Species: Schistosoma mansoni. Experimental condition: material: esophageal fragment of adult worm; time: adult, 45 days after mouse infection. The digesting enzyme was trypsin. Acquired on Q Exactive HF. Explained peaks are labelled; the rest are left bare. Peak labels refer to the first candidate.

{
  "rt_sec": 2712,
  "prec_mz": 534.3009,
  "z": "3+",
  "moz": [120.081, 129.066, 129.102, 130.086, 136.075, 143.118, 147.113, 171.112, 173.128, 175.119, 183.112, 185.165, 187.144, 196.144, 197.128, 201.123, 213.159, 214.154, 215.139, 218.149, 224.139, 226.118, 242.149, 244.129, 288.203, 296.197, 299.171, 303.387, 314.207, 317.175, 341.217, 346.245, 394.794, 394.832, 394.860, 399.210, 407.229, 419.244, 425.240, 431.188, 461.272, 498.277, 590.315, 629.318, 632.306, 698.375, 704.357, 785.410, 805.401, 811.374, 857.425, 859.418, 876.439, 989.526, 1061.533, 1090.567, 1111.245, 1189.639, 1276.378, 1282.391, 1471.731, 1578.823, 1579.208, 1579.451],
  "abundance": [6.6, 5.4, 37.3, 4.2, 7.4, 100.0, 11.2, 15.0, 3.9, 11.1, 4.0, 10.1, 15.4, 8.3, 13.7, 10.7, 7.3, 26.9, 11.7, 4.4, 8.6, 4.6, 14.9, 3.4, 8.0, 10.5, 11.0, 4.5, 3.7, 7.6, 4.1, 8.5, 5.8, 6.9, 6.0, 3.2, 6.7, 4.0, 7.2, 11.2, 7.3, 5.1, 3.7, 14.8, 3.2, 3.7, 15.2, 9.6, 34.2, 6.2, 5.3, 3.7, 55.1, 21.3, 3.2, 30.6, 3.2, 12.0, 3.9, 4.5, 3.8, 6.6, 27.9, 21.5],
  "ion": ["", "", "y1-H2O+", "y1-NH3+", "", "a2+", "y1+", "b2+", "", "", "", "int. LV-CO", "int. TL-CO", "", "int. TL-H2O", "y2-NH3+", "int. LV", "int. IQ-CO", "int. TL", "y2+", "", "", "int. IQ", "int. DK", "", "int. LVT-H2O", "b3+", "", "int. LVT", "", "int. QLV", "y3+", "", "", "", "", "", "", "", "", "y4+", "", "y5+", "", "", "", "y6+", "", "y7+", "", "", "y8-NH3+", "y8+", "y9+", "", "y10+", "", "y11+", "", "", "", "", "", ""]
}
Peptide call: GIQLVTLATNEDKAK
How sure: confident
Formula: C69H121N19O24 | Mass error: -1.4 ppm | Share of listed intensity explained: 67% | Bond coverage: 13 of 14 | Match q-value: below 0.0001 | From protein: vesicle-fusing ATPase (G4VPD0) | Species: Schistosoma mansoni